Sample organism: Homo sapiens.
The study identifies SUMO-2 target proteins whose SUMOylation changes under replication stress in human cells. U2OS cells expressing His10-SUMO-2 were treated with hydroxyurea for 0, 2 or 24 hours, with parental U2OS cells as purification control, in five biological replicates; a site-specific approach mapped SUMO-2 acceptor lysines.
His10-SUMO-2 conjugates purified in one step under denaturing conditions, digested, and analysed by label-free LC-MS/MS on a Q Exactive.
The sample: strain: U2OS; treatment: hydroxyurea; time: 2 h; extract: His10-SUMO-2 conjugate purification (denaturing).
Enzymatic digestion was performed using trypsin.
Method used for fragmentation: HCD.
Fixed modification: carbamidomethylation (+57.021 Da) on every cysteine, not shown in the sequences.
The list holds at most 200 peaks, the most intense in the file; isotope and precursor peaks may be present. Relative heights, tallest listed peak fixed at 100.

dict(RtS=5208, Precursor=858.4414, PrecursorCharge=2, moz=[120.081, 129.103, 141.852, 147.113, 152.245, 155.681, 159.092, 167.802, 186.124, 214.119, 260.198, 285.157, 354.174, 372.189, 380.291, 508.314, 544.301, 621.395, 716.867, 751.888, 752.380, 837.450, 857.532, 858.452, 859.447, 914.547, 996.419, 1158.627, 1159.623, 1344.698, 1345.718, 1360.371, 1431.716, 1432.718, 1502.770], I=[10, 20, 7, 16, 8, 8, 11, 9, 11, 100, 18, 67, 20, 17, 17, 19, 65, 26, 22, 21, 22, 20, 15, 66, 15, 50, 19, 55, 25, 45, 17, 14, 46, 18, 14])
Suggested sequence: [Carbamyl]-GLASWDEGHVLTFLK
Probability: 0.99
Chemical formula: C79H118N20O23 | Matched intensity: 60% | From protein: Sulfhydryl oxidase 2 (QSOX2, Q6ZRP7) | Observed mass: 1714.868 Da | Residues whose order the peaks leave open: G1-L2, D6-E7, G8-H9, T12-F13
Annotation:
| m/z | ion |
|---|---|
| 120.08 | Imm-F |
| 129.10 | y1-H2O |
| 147.11 | y1 |
| 159.09 | Imm-W |
| 186.12 | a2 |
| 214.12 | b2 |
| 260.20 | y2 |
| 285.16 | b3 |
| 354.17 | b4-H2O |
| 372.19 | b4 |
| 508.31 | y4 |
| 621.40 | y5 |
| 751.89 | y13²⁺ |
| 914.55 | y8 |
| 996.42 | b9 |
| 1158.63 | y10 |
| 1159.62 | y10 isotope |
| 1344.70 | y11 |
| 1502.77 | y13 |